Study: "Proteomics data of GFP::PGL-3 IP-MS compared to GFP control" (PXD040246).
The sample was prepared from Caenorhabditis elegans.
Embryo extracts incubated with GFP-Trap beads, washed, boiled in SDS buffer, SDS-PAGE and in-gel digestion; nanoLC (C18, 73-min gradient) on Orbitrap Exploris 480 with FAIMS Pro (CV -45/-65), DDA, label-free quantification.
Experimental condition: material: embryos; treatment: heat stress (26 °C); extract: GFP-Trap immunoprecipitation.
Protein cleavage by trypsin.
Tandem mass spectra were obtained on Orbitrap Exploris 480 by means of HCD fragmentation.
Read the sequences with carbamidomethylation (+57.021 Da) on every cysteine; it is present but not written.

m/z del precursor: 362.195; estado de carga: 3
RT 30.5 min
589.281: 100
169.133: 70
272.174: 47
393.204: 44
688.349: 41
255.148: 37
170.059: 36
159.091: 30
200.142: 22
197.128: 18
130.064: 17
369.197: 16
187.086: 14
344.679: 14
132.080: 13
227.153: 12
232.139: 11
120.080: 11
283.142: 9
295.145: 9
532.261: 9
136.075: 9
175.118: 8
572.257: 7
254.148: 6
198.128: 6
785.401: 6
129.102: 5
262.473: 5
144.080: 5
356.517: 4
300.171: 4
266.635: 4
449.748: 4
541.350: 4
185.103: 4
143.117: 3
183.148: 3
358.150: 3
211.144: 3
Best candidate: WLPVGYHGR (confidence 99%)
Bond coverage: 8 of 8 | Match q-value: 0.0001 | Taxon: Caenorhabditis elegans | Neutral mass: 1083.563 Da | Residues the ladder does not order: none
Explained peaks: immonium Y 136.075 | immonium W 159.091 | PV-CO internal 169.133 | y1 175.118 | LP-CO internal 183.148 | y3 2+ 185.103 | PV internal 197.128 | LP internal 211.144 | y2 232.139 | PVG internal 254.148 | y7 3+ 262.473 | y4 2+ 266.635 | a2 272.174 | y5 2+ 295.145 | b2 300.171 | y6 2+ 344.679 | prec-NH3 3+ 356.517 | GYH internal 358.150 | y3 369.197 | y7 2+ 393.204 | y8 2+ 449.748 | y4 532.261 | y5-NH3 572.257 | y5 589.281 | y6 688.349 | y7 785.401